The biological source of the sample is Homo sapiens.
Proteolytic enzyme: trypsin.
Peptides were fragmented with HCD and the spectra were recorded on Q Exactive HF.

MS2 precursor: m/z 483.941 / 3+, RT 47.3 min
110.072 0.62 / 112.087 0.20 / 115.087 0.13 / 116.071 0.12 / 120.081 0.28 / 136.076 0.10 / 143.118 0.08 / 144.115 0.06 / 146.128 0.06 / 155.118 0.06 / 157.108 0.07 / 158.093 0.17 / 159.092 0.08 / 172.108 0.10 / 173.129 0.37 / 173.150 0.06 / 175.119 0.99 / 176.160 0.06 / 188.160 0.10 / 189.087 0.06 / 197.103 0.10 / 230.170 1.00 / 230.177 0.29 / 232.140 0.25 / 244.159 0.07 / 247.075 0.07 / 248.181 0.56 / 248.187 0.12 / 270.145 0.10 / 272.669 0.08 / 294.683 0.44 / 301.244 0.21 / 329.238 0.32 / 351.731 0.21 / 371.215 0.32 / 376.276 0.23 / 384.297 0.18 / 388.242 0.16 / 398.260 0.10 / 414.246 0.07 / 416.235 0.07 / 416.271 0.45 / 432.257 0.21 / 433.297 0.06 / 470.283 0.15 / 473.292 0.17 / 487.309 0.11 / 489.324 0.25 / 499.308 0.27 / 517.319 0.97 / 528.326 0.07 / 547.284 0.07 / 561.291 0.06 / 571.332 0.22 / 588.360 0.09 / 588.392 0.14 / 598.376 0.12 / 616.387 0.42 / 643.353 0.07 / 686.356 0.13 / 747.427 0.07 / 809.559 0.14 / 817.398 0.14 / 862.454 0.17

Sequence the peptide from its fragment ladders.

At charge 3+, a precursor m/z of 483.941 gives a neutral mass of 1448.801 Da.

y series | from C-terminus | start H2O + H+ (19.018):
y1 175.119: +156.101 = R
y3 388.242: +213.123 = maybe G + R, or N + V; order not shown
y4 487.309: +99.067 = V
y5 588.360: +101.051 = T
Between the last y ion and the whole peptide (MH+): 861.45 = a gap, left open

b ions read from the N-terminal end; the starting point is a proton (1.007):
b1 329.238: +328.231 = V with the terminal +229.16
b2 416.271: +87.033 = S
b3 517.319: +101.048 = T
b4 616.387: +99.068 = V
b5 747.427: +131.040 = M
b6 862.454: +115.027 = D

Together the steps give [TMT6plex]-VSTVMDTV<gap 213.123>R, with each open stretch written as its mass.

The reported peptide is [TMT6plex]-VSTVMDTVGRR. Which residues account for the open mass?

GR accounts for the 213.123 gap (calc. 213.123).
The peptide's calculated mass is 1448.797 Da.

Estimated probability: 0.99
Annotated peaks:
175.119: y1
388.242: y3
487.309: y4
244.159: y4 2+
588.360: y5
294.683: y5 2+
561.291: y10 2+
329.238: b1
416.271: b2
517.319: b3
616.387: b4
747.427: b5
862.454: b6
157.108: y1-H2O
158.093: y1-NH3
371.215: y3-NH3
470.283: y4-NH3
571.332: y5-NH3
686.356: y6-NH3
817.398: y7-NH3
398.260: b2-H2O
499.308: b3-H2O
598.376: b4-H2O
301.244: a1
489.324: a3
588.392: a4
189.087: int. ST
247.075: int. MD
414.246: int. TVGR
112.087: R-NH3 immonium
230.170: tag ion